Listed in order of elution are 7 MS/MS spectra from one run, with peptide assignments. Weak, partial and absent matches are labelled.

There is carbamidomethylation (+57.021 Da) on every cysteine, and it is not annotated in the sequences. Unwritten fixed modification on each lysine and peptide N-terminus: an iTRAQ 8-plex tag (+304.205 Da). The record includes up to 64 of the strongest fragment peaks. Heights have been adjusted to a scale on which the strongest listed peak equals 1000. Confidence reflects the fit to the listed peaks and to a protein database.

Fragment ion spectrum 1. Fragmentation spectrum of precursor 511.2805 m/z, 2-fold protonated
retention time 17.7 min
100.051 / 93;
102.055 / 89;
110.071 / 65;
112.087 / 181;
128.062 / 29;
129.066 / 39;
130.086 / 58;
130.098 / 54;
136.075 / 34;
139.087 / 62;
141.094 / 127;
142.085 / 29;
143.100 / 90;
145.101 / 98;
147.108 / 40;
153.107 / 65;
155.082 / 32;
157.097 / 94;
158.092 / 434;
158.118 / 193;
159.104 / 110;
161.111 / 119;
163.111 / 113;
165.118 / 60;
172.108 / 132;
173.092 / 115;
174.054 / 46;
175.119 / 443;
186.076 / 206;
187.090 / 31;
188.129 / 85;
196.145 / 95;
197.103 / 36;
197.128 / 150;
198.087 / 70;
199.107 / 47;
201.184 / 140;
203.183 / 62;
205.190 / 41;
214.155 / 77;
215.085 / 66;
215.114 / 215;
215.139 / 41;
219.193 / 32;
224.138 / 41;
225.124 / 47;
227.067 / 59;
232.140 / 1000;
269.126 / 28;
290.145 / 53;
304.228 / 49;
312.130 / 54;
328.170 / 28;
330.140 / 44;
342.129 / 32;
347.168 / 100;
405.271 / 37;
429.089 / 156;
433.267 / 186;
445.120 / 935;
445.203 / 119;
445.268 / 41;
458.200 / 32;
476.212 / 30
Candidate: none found

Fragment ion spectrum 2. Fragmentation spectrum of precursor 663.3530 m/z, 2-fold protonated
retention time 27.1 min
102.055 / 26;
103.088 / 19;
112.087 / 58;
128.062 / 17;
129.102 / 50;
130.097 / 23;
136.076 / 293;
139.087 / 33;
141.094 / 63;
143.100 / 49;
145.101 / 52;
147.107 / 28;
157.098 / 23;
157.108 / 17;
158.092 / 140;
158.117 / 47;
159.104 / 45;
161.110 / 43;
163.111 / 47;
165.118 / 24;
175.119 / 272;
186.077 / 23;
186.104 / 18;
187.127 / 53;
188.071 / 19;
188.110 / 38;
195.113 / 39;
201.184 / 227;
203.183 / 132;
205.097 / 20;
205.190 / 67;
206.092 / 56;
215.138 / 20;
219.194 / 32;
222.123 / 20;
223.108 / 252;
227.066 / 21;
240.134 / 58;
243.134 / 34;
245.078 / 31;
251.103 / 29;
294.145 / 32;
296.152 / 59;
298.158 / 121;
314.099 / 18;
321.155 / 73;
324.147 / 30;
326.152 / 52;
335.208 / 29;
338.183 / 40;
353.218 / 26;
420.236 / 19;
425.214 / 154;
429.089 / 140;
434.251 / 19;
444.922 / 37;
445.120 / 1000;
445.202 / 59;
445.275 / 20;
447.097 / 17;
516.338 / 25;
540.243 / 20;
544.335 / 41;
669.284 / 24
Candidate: no reliable match

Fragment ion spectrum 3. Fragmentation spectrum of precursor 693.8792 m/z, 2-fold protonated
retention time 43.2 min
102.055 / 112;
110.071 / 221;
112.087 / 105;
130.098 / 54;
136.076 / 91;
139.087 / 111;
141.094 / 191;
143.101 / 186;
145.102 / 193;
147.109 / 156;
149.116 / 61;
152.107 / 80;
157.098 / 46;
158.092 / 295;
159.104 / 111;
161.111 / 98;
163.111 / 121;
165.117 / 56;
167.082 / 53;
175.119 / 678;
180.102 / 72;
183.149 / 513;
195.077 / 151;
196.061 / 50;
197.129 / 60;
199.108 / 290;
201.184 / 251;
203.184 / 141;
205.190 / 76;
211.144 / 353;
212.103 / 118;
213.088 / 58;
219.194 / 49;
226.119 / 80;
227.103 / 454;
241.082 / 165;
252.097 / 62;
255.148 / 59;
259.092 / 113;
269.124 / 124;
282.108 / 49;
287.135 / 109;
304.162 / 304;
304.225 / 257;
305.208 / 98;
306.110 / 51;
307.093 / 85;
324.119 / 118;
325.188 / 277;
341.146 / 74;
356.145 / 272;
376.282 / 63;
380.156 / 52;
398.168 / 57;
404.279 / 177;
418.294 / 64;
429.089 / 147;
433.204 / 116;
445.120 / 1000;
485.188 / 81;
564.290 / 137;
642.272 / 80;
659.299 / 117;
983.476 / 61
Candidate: VPLNPEEER
Match confidence: 90%
Modifications: only the fixed ones
Order not shown by the fragments: P2-N4, P5-E6
Assignments:
102.06: imm. E
112.09: imm. R-NH3
158.09: y1-NH3
175.12: y1
287.14: y2-NH3
304.16: y2
305.21: cleaved tag
376.28: a1
404.28: b1
433.20: y3
642.27: y5-NH3
659.30: y5
983.48: y8

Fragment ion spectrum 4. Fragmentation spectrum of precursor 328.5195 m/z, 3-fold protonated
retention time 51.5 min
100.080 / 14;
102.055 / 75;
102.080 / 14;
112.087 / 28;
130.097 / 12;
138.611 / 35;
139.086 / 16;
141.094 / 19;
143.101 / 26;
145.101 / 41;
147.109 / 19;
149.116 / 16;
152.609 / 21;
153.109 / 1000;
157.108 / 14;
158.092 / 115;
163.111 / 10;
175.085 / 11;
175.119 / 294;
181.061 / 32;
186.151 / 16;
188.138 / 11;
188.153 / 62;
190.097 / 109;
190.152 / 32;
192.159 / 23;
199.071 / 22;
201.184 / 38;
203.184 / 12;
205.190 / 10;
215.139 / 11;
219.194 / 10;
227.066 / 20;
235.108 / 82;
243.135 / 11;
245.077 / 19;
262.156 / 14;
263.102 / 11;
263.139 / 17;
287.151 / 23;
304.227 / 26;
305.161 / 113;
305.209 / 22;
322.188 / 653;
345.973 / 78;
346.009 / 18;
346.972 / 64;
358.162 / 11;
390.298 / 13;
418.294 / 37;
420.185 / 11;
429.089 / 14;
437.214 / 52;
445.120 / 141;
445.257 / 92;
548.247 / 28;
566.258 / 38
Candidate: no confident match

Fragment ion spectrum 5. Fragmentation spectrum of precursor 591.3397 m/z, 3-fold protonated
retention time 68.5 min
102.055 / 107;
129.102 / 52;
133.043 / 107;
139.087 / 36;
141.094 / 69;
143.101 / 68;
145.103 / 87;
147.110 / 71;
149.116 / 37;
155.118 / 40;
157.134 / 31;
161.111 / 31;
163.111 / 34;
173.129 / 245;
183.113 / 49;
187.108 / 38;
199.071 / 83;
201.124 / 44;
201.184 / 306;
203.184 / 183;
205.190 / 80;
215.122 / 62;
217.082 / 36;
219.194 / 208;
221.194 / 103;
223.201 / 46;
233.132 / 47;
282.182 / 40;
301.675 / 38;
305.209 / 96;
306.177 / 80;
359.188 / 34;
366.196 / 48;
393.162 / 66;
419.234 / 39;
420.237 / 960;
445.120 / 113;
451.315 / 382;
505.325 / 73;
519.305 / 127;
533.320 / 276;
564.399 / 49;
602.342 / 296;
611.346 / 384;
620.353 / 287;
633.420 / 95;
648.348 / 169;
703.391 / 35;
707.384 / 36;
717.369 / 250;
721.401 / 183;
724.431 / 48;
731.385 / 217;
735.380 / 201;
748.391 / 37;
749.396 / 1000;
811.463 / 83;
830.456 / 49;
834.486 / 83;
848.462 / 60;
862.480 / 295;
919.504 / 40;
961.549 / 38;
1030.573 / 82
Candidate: DLSELVSICK
Match confidence: 99%
Modifications: only the fixed ones
Order not shown by the fragments: none
Assignments:
102.06: imm. E
133.04: imm. C(cam)
173.13: int LS-CO
183.11: int LS-H2O
187.11: int VS
199.07: int SE-H2O
201.12: int LS
217.08: int SE
305.21: cleaved tag
306.18: y2++
420.24: b1
451.32: y1
505.33: a2
533.32: b2
602.34: b3-H2O
611.35: y2
620.35: b3
721.40: a4
724.43: y3
731.39: b4-H2O
749.40: b4
811.46: y4
834.49: a5
862.48: b5
961.55: b6
1030.57: b7-H2O

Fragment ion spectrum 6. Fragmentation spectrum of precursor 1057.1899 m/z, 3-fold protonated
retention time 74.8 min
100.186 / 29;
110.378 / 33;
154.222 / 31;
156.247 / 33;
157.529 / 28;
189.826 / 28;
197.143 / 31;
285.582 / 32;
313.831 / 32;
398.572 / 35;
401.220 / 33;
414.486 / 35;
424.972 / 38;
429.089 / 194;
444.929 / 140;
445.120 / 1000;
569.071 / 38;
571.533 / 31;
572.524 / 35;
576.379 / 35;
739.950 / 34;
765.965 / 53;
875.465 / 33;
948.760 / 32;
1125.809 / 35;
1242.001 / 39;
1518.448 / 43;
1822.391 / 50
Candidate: no reliable match

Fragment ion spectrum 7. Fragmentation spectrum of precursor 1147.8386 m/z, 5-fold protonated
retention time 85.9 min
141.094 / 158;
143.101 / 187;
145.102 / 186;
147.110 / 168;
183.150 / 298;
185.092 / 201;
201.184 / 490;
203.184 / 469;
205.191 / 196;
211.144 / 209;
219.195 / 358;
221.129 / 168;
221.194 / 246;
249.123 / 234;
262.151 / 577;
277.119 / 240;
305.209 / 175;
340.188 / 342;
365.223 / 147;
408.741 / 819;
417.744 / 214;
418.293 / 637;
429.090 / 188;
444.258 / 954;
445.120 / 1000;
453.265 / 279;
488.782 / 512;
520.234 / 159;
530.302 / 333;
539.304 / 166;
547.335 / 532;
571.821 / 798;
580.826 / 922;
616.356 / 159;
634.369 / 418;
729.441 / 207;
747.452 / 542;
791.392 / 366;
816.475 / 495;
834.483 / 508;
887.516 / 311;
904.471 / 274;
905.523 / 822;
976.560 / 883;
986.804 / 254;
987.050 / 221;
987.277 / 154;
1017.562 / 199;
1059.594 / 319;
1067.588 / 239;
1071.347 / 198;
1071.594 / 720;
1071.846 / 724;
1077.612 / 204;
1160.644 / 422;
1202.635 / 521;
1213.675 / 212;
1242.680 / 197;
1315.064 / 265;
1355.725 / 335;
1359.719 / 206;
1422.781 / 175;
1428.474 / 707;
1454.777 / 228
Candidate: no peptide assigned

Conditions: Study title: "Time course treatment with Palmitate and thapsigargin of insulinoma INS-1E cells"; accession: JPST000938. Source organism: Rattus rattus. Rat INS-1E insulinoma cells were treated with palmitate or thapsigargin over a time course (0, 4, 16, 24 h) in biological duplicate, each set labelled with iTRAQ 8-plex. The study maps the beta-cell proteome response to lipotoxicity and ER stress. Sample conditions: material: INS-1E insulinoma cells; strain: INS-1E. The protein sample was treated with trypsin for digestion. Data were collected with HCD fragmentation on LTQ Orbitrap Velos.